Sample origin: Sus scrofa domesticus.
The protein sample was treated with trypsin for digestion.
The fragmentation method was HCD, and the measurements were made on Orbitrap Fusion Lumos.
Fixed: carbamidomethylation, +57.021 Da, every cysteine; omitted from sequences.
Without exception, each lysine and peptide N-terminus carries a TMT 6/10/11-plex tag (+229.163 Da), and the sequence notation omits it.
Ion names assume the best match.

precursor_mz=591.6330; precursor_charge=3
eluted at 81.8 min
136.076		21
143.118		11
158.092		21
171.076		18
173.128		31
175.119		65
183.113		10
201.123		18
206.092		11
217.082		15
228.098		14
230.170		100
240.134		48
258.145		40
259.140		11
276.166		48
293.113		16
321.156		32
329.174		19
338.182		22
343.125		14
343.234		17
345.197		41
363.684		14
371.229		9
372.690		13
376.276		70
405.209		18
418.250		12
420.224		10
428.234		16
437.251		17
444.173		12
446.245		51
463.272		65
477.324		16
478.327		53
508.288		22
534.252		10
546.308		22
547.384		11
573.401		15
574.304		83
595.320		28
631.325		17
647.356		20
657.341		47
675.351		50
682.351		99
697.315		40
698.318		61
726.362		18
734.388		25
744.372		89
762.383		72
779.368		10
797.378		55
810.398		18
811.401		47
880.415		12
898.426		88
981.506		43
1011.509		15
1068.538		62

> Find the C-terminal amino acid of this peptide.
Arginine (R).

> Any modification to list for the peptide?
No, nothing to report.

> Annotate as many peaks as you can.
175.119 is y1 | 338.182 is y2 | 437.251 is y3 | 508.288 is y4 | 595.320 is y5 | 682.351 is y6 | 797.378 is y7 | 898.426 is y8 | 1011.509 is y9 | 345.197 is b1 | 446.245 is b2 | 574.304 is b3 | 675.351 is b4 | 762.383 is b5 | 158.092 is y1-NH3 | 321.156 is y2-NH3 | 420.224 is y3-NH3 | 779.368 is y7-H2O | 880.415 is y8-H2O | 428.234 is b2-H2O | 657.341 is b4-H2O | 744.372 is b5-H2O | 418.250 is a2 | 546.308 is a3 | 647.356 is a4 | 734.388 is a5 | 173.128 is internal-SI-CO | 183.113 is internal-SI-H2O | 201.123 is internal-SI | 217.082 is internal-TD | 240.134 is internal-SAV-H2O | 258.145 is internal-SAV | 136.076 is Imm-Y | 230.170 is intact tag

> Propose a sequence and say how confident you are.
DTQTSITDSSAVYR - very strong

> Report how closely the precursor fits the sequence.
Error in ppm: -1.1 (calculated m/z 591.6336).

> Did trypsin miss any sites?
Missed sites: 0.

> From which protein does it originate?
Signal recognition particle receptor subunit beta (A0A8D1UFE7), residues 163 to 176 (shared; other genes: 2).